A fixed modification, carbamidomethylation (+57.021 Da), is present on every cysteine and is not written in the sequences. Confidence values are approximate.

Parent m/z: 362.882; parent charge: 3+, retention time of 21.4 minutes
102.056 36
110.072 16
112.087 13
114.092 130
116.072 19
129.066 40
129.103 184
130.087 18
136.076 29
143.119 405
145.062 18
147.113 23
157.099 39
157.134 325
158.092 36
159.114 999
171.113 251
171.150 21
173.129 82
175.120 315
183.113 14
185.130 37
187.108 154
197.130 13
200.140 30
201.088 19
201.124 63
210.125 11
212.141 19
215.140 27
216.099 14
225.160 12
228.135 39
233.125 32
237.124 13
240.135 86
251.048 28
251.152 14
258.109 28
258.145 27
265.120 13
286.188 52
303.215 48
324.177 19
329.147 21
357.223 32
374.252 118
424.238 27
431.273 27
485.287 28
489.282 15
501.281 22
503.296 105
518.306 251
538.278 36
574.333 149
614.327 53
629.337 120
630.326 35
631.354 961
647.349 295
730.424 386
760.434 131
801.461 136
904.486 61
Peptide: SVVAVGAEAKR, probability 0.99
Formula: C46H83N15O15; Calculated monoisotopic mass: 1085.6193 Da; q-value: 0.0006; Precursor neutral mass: 1085.624 Da; Stretches of unproven order: S1-V2
Annotated peaks: [(102.056, "imm(E)"), (112.087, "imm(R-NH3)"), (129.066, "int(GA)"), (129.103, "int(VG-CO)"), (143.119, "int(VA-CO)"), (157.099, "int(VG)"), (158.092, "y1-NH3"), (159.114, "a2"), (171.113, "int(VA)"), (175.120, "y1"), (187.108, "b2"), (200.140, "int(AK)"), (201.088, "int(AE)"), (228.135, "int(AVG)"), (258.109, "int(GAE)"), (286.188, "y2-NH3"), (303.215, "y2"), (329.147, "int(GAEA)"), (357.223, "y3-NH3"), (374.252, "y3"), (485.287, "y4-H2O"), (503.296, "y4"), (574.333, "y5"), (614.327, "y6-NH3"), (631.354, "y6"), (730.424, "y7"), (801.461, "y8")]
Likely interfering peptide: ALGSLESQKR [z=3] - b2 185.130, y3 431.273, y4 518.306, y5 647.349, y6 760.434, y8 904.486

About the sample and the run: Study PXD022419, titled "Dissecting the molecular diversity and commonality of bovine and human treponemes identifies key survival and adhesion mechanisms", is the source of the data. The sample: organism: Treponema sp. T19; material: cell pellet. Protease: trypsin. MS/MS acquired on Q Exactive.